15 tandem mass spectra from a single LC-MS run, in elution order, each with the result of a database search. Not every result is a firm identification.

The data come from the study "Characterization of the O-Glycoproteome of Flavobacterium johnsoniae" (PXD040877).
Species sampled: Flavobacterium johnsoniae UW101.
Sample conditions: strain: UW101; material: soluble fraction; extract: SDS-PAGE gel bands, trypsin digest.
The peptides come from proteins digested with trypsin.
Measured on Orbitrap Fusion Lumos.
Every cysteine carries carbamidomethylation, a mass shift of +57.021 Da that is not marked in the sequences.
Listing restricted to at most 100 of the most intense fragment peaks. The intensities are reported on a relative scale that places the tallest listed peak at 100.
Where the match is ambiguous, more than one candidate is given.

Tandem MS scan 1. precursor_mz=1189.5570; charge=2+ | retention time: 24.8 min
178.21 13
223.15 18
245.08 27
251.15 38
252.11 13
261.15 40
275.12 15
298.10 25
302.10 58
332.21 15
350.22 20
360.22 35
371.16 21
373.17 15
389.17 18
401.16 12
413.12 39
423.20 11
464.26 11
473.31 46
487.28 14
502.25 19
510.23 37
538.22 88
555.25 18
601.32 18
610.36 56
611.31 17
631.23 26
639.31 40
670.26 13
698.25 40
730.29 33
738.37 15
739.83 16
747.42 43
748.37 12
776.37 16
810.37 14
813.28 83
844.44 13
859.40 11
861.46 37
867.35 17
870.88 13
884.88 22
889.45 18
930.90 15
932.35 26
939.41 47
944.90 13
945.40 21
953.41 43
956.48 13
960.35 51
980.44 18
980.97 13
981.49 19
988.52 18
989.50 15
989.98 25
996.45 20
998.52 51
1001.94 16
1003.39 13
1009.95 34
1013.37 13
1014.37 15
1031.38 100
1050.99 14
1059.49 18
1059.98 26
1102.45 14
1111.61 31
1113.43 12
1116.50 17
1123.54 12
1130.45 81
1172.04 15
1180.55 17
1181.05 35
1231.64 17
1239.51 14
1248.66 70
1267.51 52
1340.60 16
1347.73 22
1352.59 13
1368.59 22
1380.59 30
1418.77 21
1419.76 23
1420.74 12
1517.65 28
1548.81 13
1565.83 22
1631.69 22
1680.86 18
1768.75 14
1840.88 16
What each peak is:
y2	261.15
y3	360.22
y4	473.31
y5	610.36
y6	747.42
y7	861.46
y8	998.52
y9	1111.61
y10	1248.66
y11	1347.73
y12	1418.77
y13	1565.83
y14	1680.86
y15	1840.88
b2	245.08
b3	302.10
b4	401.16
b5	538.22
b6	698.25
b7	813.28
b8	960.35
b9	1031.38
b10	1130.45
b11	1267.51
b12	1380.59
b13	1517.65
b14	1631.69
b15	1768.75
b15 2+	884.88
b16 2+	953.41
b17 2+	1009.95
b18 2+	1059.49
b19 2+	1116.50
y7-NH3	844.44
y8-NH3	981.49
y10-NH3	1231.64
y13-NH3	1548.81
y16-NH3 2+	980.97
b9-H2O	1013.37
b16-NH3 2+	944.90
a4	373.17
a5	510.23
a6	670.26
a8	932.35
a9	1003.39
a10	1102.45
a11	1239.51
precursor-H2O 2+	1180.55
precursor-NH3 2+	1181.05
int(HL-CO)	223.15
int(HL)	251.15
int(HN)	252.11
int(HH)	275.12
int(HC)	298.10
int(VHL)	350.22
int(HNH)	389.17
int(HCD)	413.12
int(EGVH)	423.20
int(HLVN)	464.26
int(VHLH)	487.28
int(HLHN)	502.25
b16-NH3 2+ M+1	945.40
b9-H2O M+1	1014.37
b18 2+ M+1	1059.98
y12 M+1	1419.76
Match: DEGVHCDFAVHLHNHHLVNK (99%)

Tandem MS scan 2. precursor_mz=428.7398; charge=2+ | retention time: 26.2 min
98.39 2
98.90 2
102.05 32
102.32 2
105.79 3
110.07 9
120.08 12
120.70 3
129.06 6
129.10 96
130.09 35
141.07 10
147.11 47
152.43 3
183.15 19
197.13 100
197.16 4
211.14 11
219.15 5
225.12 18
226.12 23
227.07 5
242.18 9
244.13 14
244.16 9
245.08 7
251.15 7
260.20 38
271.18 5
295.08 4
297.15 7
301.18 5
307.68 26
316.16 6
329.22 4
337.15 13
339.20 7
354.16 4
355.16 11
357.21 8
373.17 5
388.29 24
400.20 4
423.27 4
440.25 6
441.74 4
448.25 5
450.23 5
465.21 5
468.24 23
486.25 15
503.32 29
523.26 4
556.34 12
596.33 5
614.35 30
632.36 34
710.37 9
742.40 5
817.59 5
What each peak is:
y1	147.11
y2	260.20
y3	388.29
y4	503.32
y5	632.36
b2	225.12
b3	354.16
b6	710.37
y1-H2O	129.10
y1-NH3	130.09
y2-H2O	242.18
y5-H2O	614.35
y5-H2O 2+	307.68
a2	197.13
int(ED-H2O)	227.07
int(DK)	244.13
int(ED)	245.08
int(EDK-H2O)	355.16
int(DKL)	357.21
int(EDK)	373.17
int(LEDK)	486.25
imm(E)	102.05
Match: [-17.0265]-QLEDKLK (99%)

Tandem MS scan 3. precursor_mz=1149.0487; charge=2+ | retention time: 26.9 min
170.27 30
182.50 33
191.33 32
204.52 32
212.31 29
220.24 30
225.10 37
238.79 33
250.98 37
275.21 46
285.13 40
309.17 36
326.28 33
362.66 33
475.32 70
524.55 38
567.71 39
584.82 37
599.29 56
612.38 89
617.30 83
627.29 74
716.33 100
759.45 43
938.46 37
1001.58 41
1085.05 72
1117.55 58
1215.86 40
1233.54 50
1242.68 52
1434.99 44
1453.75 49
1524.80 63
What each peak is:
y2	275.21
y4	475.32
y5	612.38
y6	759.45
y8	1001.58
b7	716.33
y11-CH4SO	1242.68
b6-H2O	627.29
Match: ATSFTHAM[+15.9949]QM[+15.9949]GTEIFHSLKK (90%)

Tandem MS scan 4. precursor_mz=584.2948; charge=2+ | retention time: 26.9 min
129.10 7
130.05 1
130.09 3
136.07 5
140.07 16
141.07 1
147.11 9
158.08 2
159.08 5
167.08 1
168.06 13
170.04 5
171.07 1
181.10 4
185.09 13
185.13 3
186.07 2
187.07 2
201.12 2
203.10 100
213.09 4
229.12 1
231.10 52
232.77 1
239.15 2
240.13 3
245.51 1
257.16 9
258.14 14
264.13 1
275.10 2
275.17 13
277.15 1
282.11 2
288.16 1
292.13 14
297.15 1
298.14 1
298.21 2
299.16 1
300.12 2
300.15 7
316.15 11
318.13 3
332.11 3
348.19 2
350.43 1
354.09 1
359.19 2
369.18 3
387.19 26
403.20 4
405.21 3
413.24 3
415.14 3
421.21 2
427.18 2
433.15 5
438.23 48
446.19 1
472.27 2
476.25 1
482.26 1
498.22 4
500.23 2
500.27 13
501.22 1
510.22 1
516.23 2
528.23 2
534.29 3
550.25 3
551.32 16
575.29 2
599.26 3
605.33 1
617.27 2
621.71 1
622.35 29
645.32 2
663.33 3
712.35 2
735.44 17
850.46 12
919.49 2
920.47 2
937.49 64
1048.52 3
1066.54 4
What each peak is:
y1	147.11
y2	275.17
y3	438.23
y4	551.32
y5	622.35
y6	735.44
y7	850.46
y8	937.49
y9	1066.54
b2	231.10
b3	318.13
b4	433.15
b6	617.27
y1-H2O	129.10
y1-NH3	130.09
y2-H2O	257.16
y2-NH3	258.14
y3-NH3	421.21
y4-NH3	534.29
y5-NH3	605.33
y8-H2O	919.49
y8-NH3	920.47
y9-H2O	1048.52
b2-H2O	213.09
b3-H2O	300.12
b4-H2O	415.14
b5-H2O	528.23
b6-H2O	599.26
b7-H2O	712.35
a2	203.10
precursor-H2O 2+	575.29
int(LA)	185.13
int(DL-CO)	201.12
int(DL)	229.12
int(YQ-CO)	264.13
int(IY)	277.15
int(YQ)	292.13
int(SDL-H2O)	298.14
int(LAI)	298.21
int(DLA)	300.15
int(SDL)	316.15
int(ESD)	332.11
int(AIY)	348.19
int(SDLA)	387.19
int(IYQ)	405.21
int(DLAI)	413.24
int(AIYQ)	476.25
imm(Y)	136.07
Match: TESDLAIYQK (99%)

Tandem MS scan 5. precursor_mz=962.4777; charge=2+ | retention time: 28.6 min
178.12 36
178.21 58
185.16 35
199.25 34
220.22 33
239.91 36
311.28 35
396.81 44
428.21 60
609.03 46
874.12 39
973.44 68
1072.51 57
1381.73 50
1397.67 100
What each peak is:
y8	973.44
y9	1072.51
y12	1397.67
a2	185.16
Match: IVEANPEVVSHNMETVR (60%); else something else (40%)

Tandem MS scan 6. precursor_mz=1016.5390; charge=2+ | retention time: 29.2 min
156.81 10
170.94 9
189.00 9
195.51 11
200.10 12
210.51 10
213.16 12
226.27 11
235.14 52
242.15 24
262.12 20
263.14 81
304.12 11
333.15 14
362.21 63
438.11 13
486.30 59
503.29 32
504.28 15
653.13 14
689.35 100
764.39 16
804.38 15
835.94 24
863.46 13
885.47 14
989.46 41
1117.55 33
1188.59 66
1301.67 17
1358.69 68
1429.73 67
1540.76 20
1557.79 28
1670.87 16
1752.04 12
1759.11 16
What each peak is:
y4	503.29
y6	689.35
y7	804.38
y9	989.46
y10	1117.55
y11	1188.59
y12	1301.67
y13	1358.69
y14	1429.73
y15	1557.79
y16	1670.87
y16 2+	835.94
y17 2+	885.47
b2	263.14
b3	362.21
y15-NH3	1540.76
a2	235.14
int(QA)	200.10
int(VI)	213.16
int(IQ)	242.15
Match: YVVIQAGIAKNADGESLQR (99%)

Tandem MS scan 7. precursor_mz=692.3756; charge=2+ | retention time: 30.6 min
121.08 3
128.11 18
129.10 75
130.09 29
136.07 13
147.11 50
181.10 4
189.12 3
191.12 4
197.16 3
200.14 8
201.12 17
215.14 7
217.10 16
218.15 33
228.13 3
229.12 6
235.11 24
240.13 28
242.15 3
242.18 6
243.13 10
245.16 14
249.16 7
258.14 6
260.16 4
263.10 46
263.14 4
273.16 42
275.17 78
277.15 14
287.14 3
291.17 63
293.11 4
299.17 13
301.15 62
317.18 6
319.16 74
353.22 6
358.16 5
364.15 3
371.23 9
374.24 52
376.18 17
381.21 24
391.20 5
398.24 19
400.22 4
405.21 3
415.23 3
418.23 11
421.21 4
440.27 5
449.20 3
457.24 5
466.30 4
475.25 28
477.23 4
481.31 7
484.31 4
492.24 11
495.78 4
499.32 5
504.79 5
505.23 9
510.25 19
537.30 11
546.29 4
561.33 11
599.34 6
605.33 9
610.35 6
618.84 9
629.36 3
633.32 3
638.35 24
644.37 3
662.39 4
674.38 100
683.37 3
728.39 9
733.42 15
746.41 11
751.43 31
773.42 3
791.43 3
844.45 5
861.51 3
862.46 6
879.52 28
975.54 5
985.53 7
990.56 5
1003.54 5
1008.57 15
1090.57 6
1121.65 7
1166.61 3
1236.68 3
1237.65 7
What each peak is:
y1	147.11
y2	218.15
y3	381.21
y4	510.25
y5	638.35
y6	751.43
y7	879.52
y7 2+	440.27
y8	1008.57
y8 2+	504.79
y9	1121.65
y9 2+	561.33
y10	1236.68
y10 2+	618.84
b2	263.10
b3	376.18
b4	505.23
b5	633.32
b6	746.41
b8	1003.54
b9	1166.61
y1-H2O	129.10
y1-NH3	130.09
y2-H2O	200.14
y2-NH3	201.12
y4-H2O	492.24
y6-H2O	733.42
y7-H2O	861.51
y8-H2O	990.56
y8-H2O 2+	495.78
b6-H2O	728.39
b8-H2O	985.53
a2	235.11
a4	477.23
a5	605.33
a8	975.54
precursor-H2O 2+	683.37
int(LEK-H2O)	353.22
int(DLE)	358.16
int(EYA)	364.15
int(LEK)	371.23
int(KEY)	421.21
int(LEKL)	484.31
int(EKLK)	499.32
imm(Y)	136.07
Match: FDLEKLKEYAK (99%)

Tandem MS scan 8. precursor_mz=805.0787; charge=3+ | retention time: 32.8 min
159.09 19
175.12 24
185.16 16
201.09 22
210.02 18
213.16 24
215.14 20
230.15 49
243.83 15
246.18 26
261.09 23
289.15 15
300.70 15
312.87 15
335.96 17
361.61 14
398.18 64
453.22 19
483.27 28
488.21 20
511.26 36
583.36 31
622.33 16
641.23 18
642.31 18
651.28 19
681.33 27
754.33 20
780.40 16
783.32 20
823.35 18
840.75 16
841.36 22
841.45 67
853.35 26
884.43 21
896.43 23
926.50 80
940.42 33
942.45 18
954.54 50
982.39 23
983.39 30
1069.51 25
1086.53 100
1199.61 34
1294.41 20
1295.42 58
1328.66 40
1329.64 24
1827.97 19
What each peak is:
y2	246.18
y5	583.36
y9	926.50
y10	1086.53
y11	1199.61
y12	1328.66
b2	215.14
b7	841.45
b8	954.54
y10-NH3	1069.51
int(PWN)	398.18
int(NIME)	488.21
int(PWNI)	511.26
int(PWNIM)	642.31
imm(W)	159.09
Match: ITTKPWNIMEICGGQTHSLVK (90%)

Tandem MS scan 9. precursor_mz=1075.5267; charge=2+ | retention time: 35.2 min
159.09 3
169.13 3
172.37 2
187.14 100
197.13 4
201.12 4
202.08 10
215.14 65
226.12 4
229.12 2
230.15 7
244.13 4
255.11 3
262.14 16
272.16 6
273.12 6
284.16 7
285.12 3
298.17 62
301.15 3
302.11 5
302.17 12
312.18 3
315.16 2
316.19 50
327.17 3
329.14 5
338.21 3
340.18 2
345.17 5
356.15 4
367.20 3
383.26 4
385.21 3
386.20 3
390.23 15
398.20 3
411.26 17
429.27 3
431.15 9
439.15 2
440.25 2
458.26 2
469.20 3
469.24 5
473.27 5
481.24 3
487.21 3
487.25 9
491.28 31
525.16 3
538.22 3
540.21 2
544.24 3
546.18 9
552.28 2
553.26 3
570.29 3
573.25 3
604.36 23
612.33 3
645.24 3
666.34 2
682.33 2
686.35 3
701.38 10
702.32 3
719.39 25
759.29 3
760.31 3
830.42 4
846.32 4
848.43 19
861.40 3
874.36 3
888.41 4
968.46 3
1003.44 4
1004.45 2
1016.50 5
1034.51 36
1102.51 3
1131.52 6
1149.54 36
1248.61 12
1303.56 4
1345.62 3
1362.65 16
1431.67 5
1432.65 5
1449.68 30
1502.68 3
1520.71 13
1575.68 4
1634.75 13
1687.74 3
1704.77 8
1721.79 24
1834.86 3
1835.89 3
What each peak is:
y2	262.14
y3	390.23
y4	491.28
y5	604.36
y6	719.39
y7	848.43
y8	1034.51
y9	1149.54
y10	1248.61
y11	1362.65
y12	1449.68
y13	1520.71
y14	1634.75
y15	1721.79
y15 2+	861.40
y16	1834.86
y17 2+	968.46
b2	215.14
b3	316.19
b4	429.27
b7	701.38
b13	1431.67
y2-H2O	244.13
y4-H2O	473.27
y7-H2O	830.42
y8-H2O	1016.50
y9-H2O	1131.52
y11-NH3	1345.62
y12-NH3	1432.65
y15-NH3	1704.77
b2-H2O	197.13
b3-H2O	298.17
b4-H2O	411.26
b6-H2O	612.33
a2	187.14
int(IS)	201.12
int(SN)	202.08
int(DI)	229.12
int(TK)	230.15
int(SNA-H2O)	255.11
int(SNA)	273.12
int(TIS-H2O)	284.16
int(SNV)	301.15
int(DW)	302.11
int(TIS)	302.17
int(ISN)	315.16
int(TKD-H2O)	327.17
int(NVD)	329.14
int(TKD)	345.17
int(ISNA)	386.20
int(DWE)	431.15
int(DITK)	458.26
int(WEDI)	544.24
int(DWED)	546.18
imm(W)	159.09
Match: TITISNASNVDWEDITKDK (99%)

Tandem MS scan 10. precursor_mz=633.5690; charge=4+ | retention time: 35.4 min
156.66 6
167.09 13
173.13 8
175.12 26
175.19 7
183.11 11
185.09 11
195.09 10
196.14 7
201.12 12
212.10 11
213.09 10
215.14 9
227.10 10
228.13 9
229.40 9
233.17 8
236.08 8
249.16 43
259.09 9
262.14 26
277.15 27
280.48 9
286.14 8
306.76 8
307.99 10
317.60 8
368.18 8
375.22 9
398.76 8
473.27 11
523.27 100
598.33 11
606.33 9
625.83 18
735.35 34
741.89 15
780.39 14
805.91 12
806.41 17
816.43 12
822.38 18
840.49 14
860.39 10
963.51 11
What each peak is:
y1	175.12
y4	523.27
y4 2+	262.14
y6	735.35
y6 2+	368.18
y7	822.38
b2	277.15
b13 2+	805.91
b4-H2O	473.27
a2	249.16
int(SP)	185.09
int(PN)	212.10
int(PD)	213.09
int(LT)	215.14
int(EE)	259.09
b13 2+ M+1	806.41
Match: YLLTIHDVHFIEEVSPDPNHR (90%)

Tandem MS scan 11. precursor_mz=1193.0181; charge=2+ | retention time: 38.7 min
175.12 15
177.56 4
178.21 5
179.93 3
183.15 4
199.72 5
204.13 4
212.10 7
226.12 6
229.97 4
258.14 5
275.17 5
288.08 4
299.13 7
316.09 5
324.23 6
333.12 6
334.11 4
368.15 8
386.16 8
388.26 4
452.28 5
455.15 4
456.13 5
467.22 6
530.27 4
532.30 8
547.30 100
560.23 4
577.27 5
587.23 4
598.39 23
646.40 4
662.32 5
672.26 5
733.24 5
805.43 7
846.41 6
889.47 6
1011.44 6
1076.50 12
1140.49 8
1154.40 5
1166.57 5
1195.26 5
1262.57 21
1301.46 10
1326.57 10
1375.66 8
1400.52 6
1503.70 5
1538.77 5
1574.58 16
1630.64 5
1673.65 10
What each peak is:
y1	175.12
y4	547.30
y5	662.32
y8	1011.44
y9	1140.49
y10	1326.57
y4-NH3	530.27
y9-CH4SO	1076.50
y10-CH4SO	1262.57
y12-CH4SO	1503.70
b7-NH3	672.26
int(GEM[+15.9949]-H2O)	316.09
int(GEM[+15.9949])	334.11
Match: GLGEM[+15.9949]NAEQLWETTM[+15.9949]DPQFR (90%)

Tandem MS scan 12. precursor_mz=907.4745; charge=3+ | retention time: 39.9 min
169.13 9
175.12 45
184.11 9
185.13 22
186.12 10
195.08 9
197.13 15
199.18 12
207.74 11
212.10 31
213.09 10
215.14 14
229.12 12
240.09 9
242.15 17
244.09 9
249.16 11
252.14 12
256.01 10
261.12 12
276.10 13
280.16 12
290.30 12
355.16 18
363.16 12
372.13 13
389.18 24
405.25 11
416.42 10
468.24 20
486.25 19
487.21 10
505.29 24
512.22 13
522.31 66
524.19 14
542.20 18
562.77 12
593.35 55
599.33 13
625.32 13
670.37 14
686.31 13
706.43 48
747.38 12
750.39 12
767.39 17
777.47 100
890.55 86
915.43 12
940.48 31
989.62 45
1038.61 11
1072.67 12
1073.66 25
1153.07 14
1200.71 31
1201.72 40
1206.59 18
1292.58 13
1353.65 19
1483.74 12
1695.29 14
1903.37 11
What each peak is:
y1	175.12
y4	522.31
y5	593.35
y6	706.43
y7	777.47
y8	890.55
y9	989.62
b4	486.25
b5	599.33
b6	670.37
y4-NH3	505.29
y11-CH4SO	1200.71
b3-H2O	355.16
b4-H2O	468.24
b7-NH3	767.39
int(NP-CO)	184.11
int(IA)	185.13
int(TI-H2O)	197.13
int(NP)	212.10
int(TI)	215.14
int(IQ)	242.15
int(QM[+15.9949])	276.10
int(PNC)	372.13
int(IQM[+15.9949])	389.18
y11-CH4SO M+1	1201.72
Match: EDKIIANPNCSTIQM[+15.9949]VLALAPLHR (90%)

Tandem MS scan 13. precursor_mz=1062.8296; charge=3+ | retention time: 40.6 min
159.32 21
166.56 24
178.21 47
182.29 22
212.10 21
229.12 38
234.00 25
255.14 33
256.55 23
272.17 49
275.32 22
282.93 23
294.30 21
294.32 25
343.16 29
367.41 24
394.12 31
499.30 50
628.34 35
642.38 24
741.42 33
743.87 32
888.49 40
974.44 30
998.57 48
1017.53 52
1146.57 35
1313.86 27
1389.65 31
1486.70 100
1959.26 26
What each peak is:
y2	272.17
y4	499.30
y5	628.34
y6	741.42
y7	888.49
y8	1017.53
y9	1146.57
y11	1389.65
y12	1486.70
y12 2+	743.87
b2	229.12
y2-NH3	255.14
int(PN)	212.10
int(DYD)	394.12
Match: IDYDVAKEQYLNM[+15.9949]TPNEEEFLENLPR (90%)

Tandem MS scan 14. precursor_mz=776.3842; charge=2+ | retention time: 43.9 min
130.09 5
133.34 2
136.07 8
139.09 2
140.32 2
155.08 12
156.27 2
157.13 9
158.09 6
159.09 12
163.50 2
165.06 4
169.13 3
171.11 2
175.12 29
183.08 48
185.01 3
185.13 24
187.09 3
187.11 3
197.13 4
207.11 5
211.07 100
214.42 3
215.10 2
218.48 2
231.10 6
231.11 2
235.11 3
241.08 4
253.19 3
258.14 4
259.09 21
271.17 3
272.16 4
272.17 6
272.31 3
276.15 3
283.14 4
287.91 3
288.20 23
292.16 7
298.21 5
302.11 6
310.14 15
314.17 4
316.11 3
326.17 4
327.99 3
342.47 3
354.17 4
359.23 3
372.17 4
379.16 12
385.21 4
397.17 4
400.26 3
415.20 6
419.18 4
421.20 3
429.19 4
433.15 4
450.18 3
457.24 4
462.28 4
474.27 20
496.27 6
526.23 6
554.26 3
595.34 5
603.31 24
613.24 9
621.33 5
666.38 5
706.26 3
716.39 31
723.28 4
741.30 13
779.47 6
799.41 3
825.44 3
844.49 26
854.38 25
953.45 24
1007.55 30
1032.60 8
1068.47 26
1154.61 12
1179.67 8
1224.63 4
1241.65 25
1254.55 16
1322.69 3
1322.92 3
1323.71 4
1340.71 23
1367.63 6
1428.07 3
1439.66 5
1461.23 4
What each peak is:
y1	175.12
y3	450.18
y4	613.24
y5	741.30
y6	854.38
y7	953.45
y8	1068.47
y9	1254.55
y10	1367.63
b2	185.13
b3	298.21
y1-NH3	158.09
y3-NH3	433.15
y5-H2O	723.28
y6-NH3 2+	419.18
y8-NH3 2+	526.23
a2	157.13
int(LWD)	415.20
imm(Y)	136.07
imm(W)	159.09
Match: IALWDVLQYCDR (90%)

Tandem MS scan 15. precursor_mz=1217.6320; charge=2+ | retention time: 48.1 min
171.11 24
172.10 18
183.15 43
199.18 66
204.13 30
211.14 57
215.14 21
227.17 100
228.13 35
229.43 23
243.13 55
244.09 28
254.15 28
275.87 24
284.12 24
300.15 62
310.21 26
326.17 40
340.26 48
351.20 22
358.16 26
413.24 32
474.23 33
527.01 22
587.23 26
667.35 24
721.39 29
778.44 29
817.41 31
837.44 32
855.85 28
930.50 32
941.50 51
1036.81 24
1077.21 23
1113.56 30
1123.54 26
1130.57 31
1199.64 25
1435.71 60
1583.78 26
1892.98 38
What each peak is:
y2	204.13
y3	351.20
y7	778.44
y8	941.50
y10	1113.56
y14	1583.78
y17	1892.98
b2	171.11
b3	300.15
b4	413.24
int(PLV)	310.21
int(VEE)	358.16
Match: AVELEPLVVEELGDYGKELFGK (90%)